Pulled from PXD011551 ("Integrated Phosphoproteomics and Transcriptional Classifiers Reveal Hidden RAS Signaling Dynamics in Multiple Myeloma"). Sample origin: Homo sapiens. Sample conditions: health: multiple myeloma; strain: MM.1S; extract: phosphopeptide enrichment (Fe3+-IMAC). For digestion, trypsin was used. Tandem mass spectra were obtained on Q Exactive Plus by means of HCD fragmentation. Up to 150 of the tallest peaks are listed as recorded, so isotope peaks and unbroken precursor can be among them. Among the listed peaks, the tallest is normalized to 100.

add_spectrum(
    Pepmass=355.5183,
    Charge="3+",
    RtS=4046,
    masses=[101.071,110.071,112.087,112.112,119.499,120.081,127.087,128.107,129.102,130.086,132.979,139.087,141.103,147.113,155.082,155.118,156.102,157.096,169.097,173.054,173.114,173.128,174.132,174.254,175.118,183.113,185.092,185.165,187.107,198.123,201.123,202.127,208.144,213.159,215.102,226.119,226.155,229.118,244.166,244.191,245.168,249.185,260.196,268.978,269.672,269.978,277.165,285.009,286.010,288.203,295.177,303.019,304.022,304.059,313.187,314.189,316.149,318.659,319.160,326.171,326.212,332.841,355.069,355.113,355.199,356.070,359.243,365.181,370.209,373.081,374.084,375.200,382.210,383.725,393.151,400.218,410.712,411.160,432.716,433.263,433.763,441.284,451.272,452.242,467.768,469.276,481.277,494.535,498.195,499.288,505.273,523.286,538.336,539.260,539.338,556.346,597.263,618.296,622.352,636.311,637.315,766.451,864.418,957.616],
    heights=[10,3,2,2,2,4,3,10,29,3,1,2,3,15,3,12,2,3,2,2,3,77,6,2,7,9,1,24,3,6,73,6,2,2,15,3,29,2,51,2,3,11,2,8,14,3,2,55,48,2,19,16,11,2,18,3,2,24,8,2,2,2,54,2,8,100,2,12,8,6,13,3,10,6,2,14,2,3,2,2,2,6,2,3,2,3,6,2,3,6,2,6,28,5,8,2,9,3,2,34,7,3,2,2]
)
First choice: TVDLPKS[Phospho]PK, near certain, 99%
Chemical formula: C44H78N11O17P | Calculated monoisotopic mass: 1063.5315 Da | Backbone bonds with an ion: 7 of 8 | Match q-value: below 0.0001 | Taxon: Homo sapiens | Observed mass: 1063.533 Da | Order taken from the database: T1-V2
Ion assignments:
147.113,y1
244.166,y2
411.160,y3
539.260,y4
636.311,y5
318.659,y5^2+
375.200,y6^2+
864.418,y7
432.716,y7^2+
201.123,b2
316.149,b3
129.102,y1-H2O
130.086,y1-NH3
226.155,y2-H2O
313.187,y3-H3PO4
393.151,y3-H2O
157.096,y3-H3PO4^2+
441.284,y4-H3PO4
538.336,y5-H3PO4
618.296,y5-H2O
269.672,y5-H3PO4^2+
326.212,y6-H3PO4^2+
766.451,y7-H3PO4
383.725,y7-H3PO4^2+
433.263,y8-H3PO4^2+
183.113,b2-H2O
173.128,a2
187.107,internal-VD-CO
215.102,internal-VD
229.118,internal-DL
326.171,internal-DLP
174.132,a2 13C
202.127,b2 13C
245.168,y2 13C
314.189,y3-H3PO4 13C
319.160,y5^2+ 13C
433.763,y8-H3PO4^2+ 13C
539.338,y5-H3PO4 13C
637.315,y5 13C